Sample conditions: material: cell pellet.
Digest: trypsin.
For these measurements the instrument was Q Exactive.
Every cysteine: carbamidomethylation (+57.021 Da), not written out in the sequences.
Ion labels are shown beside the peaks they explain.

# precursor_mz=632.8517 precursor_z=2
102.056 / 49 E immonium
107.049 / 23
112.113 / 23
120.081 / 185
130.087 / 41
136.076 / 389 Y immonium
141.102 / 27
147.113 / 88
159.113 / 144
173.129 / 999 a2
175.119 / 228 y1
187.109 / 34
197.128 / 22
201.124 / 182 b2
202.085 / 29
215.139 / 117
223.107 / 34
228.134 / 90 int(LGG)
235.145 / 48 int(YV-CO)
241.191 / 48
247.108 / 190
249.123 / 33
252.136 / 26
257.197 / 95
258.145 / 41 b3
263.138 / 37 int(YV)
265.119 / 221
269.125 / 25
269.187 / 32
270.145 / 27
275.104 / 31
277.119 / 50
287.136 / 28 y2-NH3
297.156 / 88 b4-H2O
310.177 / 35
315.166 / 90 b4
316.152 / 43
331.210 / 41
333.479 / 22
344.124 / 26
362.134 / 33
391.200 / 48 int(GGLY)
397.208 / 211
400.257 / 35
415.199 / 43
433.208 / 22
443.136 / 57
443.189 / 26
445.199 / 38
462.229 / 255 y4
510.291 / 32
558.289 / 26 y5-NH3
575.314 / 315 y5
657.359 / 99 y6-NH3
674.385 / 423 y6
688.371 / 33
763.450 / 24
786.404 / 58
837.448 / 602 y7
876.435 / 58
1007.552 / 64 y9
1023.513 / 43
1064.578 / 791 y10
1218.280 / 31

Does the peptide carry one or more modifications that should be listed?
None.

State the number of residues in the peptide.
The peptide is 12 residues long.

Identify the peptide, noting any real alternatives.
SLGGLYVIGTER
Certainty: 0.99

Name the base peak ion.
The peak at m/z 173.129 is assigned to a2, which represents the first 2 residues (SL), charge 1+, minus CO.